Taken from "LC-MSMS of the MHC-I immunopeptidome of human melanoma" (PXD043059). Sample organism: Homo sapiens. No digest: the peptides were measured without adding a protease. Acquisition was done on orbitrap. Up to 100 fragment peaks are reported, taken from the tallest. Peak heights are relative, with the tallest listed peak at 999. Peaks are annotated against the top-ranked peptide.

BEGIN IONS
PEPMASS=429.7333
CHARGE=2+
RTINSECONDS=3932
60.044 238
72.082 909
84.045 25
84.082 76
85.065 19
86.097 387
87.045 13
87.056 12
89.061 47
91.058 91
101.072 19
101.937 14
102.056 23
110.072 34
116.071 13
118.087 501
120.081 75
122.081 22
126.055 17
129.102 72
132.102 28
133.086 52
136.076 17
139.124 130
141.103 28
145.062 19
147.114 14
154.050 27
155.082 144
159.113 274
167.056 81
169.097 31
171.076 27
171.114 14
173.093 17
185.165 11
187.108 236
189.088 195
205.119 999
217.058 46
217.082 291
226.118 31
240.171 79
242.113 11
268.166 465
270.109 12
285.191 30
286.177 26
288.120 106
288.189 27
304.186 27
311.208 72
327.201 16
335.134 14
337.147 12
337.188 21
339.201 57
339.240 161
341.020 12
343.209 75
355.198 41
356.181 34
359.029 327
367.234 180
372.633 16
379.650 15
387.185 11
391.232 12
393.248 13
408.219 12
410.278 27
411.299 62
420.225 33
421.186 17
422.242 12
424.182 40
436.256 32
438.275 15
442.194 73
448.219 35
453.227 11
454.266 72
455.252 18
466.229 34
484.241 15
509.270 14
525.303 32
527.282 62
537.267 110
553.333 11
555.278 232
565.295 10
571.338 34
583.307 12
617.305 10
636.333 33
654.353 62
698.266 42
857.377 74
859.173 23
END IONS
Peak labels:
118.087  y_1
205.119  y_2
304.186  y_3
217.082  b_2
288.120  b_3
442.194  b_5
555.278  b_6
654.353  b_7
187.108  y_2-H2O
286.177  y_3-H2O
553.333  y_6-H2O
270.109  b_3-H2O
424.182  b_5-H2O
537.267  b_6-H2O
636.333  b_7-H2O
60.044  a_1
189.088  a_2
527.282  a_6
141.103  internal-AP-CO
155.082  internal-PG
169.097  internal-AP
171.114  internal-GL
226.118  internal-APG
268.166  internal-PGL
339.201  internal-APGL
367.234  internal-PGLV
454.266  internal-PGLVS
72.082  V immonium
84.045  E-H2O immonium
86.097  L/I immonium
102.056  E immonium
Plausible peptides:
- SEAPGLVSV	0.99
Mods: none | Formula: C37H63N9O14 | Theoretical neutral mass: 857.4494 Da | Precursor error: +3.0 ppm | Matched intensity: 66% | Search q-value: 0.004 | Source protein: Protein FAM234A (FAM234A, Q9H0X4) | Neutral mass: 857.452 Da